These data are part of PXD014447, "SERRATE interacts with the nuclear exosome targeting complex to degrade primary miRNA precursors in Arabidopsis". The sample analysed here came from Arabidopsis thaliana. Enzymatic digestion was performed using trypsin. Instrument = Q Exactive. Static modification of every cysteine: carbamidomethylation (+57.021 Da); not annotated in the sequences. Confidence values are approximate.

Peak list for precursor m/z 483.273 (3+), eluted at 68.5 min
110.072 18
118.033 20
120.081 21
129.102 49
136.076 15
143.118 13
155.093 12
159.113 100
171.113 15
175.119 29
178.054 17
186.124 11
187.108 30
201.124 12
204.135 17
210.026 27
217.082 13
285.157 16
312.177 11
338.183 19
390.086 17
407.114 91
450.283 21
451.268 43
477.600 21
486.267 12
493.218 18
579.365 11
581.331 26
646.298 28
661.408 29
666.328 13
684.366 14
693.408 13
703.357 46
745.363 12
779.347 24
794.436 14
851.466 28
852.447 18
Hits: {"VGRLEEANKLYR": 0.99}
Modified residues: none
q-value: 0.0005
Precursor neutral mass: 1446.797 Da
Order not shown by the fragments: V1-E6
Fragment annotation:
129.102 → a2
451.268 → y3
175.119 → y1
477.600 → prec-NH3³⁺
338.183 → y2
136.076 → imm Y
684.366 → b6
693.408 → y5
579.365 → y4